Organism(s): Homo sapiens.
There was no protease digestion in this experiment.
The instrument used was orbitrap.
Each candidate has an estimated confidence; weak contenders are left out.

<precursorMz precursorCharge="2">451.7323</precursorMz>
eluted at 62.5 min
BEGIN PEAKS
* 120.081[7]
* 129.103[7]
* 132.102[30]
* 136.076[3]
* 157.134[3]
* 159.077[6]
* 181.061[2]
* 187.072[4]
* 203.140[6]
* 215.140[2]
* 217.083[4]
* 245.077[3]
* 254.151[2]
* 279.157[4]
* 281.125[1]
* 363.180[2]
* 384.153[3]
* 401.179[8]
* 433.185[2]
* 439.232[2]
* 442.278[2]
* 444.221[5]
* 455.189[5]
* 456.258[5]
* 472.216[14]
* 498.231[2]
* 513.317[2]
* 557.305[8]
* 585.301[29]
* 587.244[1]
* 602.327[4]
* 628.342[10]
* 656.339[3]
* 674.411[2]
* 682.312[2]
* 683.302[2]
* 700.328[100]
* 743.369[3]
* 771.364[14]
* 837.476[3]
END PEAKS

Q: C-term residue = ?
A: Leucine or isoleucine (L/I)

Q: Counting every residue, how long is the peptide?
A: The peptide has 8 residues.

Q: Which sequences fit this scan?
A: DERAIDAL
Probability correct: 0.99

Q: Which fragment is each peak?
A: 132.102 (y1); 159.077 (int DA-28); 187.072 (int DA); 203.140 (y2); 217.083 (a2); 245.077 (b2); 384.153 (b3-17); 401.179 (b3); 444.221 (a4); 455.189 (b4-17); 456.258 (int RAID); 472.216 (b4); 557.305 (a5); 585.301 (b5); 682.312 (b6-18); 683.302 (b6-17); 700.328 (b6); 743.369 (a7); 771.364 (b7)

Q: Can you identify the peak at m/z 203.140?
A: mz=203.140; ion=y2; description=the last 2 residues (AL), charge 1+